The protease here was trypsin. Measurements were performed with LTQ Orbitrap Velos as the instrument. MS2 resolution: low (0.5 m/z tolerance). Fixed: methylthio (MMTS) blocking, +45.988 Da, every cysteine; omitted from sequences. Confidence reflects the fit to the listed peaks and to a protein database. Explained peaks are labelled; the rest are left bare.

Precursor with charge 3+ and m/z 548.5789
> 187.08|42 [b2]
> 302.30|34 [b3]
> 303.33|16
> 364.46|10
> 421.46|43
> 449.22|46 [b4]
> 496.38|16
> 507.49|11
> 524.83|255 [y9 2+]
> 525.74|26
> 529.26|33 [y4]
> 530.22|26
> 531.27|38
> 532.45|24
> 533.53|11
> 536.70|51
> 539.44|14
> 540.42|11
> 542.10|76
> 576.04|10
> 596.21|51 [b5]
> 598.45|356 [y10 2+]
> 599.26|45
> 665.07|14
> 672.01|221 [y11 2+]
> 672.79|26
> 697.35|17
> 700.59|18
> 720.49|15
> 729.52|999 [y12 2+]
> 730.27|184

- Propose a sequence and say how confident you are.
  - GEDFFGCDVVPEKR (confidence 99%)

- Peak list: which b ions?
  b2, b3, b4 and b5.

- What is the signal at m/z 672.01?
  What appears at m/z 672.01 is y11 2+, namely the last 11 residues (FFGCDVVPEKR), charge 2+.

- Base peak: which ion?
  The signal at m/z 729.52 corresponds to y12 2+, namely the last 12 residues (DFFGCDVVPEKR), charge 2+.